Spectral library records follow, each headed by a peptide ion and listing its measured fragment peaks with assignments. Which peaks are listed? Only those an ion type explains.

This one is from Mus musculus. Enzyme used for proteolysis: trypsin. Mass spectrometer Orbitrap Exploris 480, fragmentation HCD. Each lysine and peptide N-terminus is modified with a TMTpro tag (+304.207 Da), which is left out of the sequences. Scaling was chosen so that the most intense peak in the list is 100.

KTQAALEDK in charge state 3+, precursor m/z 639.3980
305.215  51 [cleaved tag]
369.264  15 [b1(2+)]
419.788  22 [b2(2+)]
451.323  94 [y1]
483.818  43 [b3(2+)]
519.337  70 [b4(2+)]
554.856  100 [b5(2+)]
566.350  47 [y2]
611.398  40 [b6(2+)]
675.920  20 [b7(2+)]
695.395  67 [y3]
733.437  27 [b8(2+)]
737.523  23 [b1]
808.477  63 [y4]
950.554  47 [y6]
1108.706  26 [b5]
1179.662  33 [y8]
1221.794  16 [b6]
How sure: 99%

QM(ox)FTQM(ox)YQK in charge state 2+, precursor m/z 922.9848
305.216  45 [cleaved tag]
405.281  35 [a1]
433.276  100 [b1]
451.323  80 [y1]
516.313  32 [b2-CH4SO]
579.383  53 [y2]
580.313  22 [b2]
663.383  31 [b3-CH4SO]
699.386  12 [a3]
727.381  13 [b3]
742.446  73 [y3]
764.430  23 [b4-CH4SO]
825.484  51 [y4-CH4SO]
828.429  17 [b4]
889.482  11 [y4]
890.987  62 [precursor-CH4SO(2+)]
953.547  24 [y5-CH4SO]
956.489  20 [b5]
1017.542  17 [y5]
1039.525  26 [b6-CH4SO]
1054.592  25 [y6-CH4SO]
1118.589  10 [y6]
1201.661  17 [y7-CH4SO]
1330.655  11 [b8-CH4SO]
1348.703  9 [y8-CH4SO]
How sure: 99%

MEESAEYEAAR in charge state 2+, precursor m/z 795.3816
136.077  37 [imm. Y]
158.093  14 [y1-NH3]
175.120  100 [y1]
229.131  9 [y2-NH3]
300.168  9 [y3-NH3]
305.216  17 [cleaved tag]
317.196  37 [y3]
408.263  9 [a1]
436.257  17 [b1]
446.239  6 [y4]
565.301  7 [b2]
592.276  7 [y5-NH3]
609.302  39 [y5]
694.344  15 [b3]
781.376  13 [b4]
786.375  7 [precursor-H2O(2+)]
809.381  9 [y7]
852.416  25 [b5]
896.417  32 [y8]
981.459  55 [b6]
1025.458  27 [y9]
1144.526  11 [b7]
1154.506  24 [y10]
1273.567  6 [b8]
1274.577  7 [b8 M+1]
1344.614  6 [b9]
How sure: 99%

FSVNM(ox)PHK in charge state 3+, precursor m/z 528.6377
120.082  8 [imm. F]
207.125  21 [internal PH-CO]
235.121  22 [internal PH]
294.695  55 [y2(2+)]
305.216  27 [cleaved tag]
343.222  34 [y3(2+)]
424.290  10 [a1]
451.323  100 [y1]
452.286  31 [b1]
507.305  23 [precursor-CH4SO(3+)]
511.324  6 [a2]
521.308  19 [b2-H2O]
539.318  59 [b2]
588.383  61 [y2]
610.392  20 [a3]
620.377  11 [b3-H2O]
638.387  70 [b3]
685.436  80 [y3]
724.436  22 [a4]
752.431  100 [b4]
768.475  8 [y4-CH4SO]
835.469  25 [b5-CH4SO]
882.519  9 [y5-CH4SO]
899.468  7 [b5]
How sure: 99%

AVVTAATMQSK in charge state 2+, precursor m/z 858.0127
244.131  4 [internal TAA]
305.216  34 [cleaved tag]
348.258  17 [a1]
376.253  97 [b1]
447.328  17 [a2]
451.323  51 [y1]
475.323  100 [b2]
538.356  49 [y2]
546.399  8 [a3]
574.393  75 [b3]
648.405  6 [y3-H2O]
649.387  10 [y3-NH3]
657.429  11 [b4-H2O]
666.415  35 [y3]
675.441  46 [b4]
728.468  21 [b5-H2O]
746.478  50 [b5]
797.458  36 [y4]
817.516  54 [b6]
849.003  4 [precursor-H2O(2+)]
849.501  7 [precursor-NH3(2+)]
898.505  44 [y5]
900.555  18 [b7-H2O]
918.565  37 [b7]
969.542  30 [y6]
1031.596  13 [b8-H2O]
1040.580  28 [y7]
1049.606  9 [b8]
1141.630  45 [y8]
1149.672  5 [a9]
1177.667  17 [b9]
1240.698  27 [y9]
1264.699  8 [b10]
1339.769  15 [y10]
How sure: 99%

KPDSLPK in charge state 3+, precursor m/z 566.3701
305.216  48 [cleaved tag]
369.265  28 [b1(2+)]
451.323  24 [y1]
475.306  24 [b3(2+)]
518.823  17 [b4(2+)]
548.377  100 [y2]
575.366  21 [b5(2+)]
737.525  19 [b1]
748.498  20 [y4]
960.577  53 [y6]
How sure: 95%